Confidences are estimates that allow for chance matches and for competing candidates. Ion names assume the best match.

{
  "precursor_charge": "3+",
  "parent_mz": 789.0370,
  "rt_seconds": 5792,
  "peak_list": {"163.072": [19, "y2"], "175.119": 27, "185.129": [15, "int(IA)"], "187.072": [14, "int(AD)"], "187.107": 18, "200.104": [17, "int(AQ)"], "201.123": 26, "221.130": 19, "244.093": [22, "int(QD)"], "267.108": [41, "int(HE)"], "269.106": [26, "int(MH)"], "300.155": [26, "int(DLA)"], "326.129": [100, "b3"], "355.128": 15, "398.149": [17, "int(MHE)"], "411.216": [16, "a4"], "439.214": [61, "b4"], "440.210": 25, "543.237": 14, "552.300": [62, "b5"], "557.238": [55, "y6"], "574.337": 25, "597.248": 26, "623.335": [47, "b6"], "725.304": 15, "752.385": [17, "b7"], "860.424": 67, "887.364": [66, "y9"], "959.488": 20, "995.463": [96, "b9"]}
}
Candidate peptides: {"MGHIIAEQDLADAIAQMHEGAGS": 0.90}
Elemental formula: C98H157N29O35S2
Precursor error: +2.3 ppm
Backbone bonds with an ion: 9 of 22
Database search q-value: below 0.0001
Observed mass: 2364.089 Da

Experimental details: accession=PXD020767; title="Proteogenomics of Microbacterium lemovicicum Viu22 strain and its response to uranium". Sample source (organism): Microbacterium sp. LEw-1055. Conditions of this sample: strain: Viu22. Cleaved with trypsin. The peptides were measured on Q Exactive HF.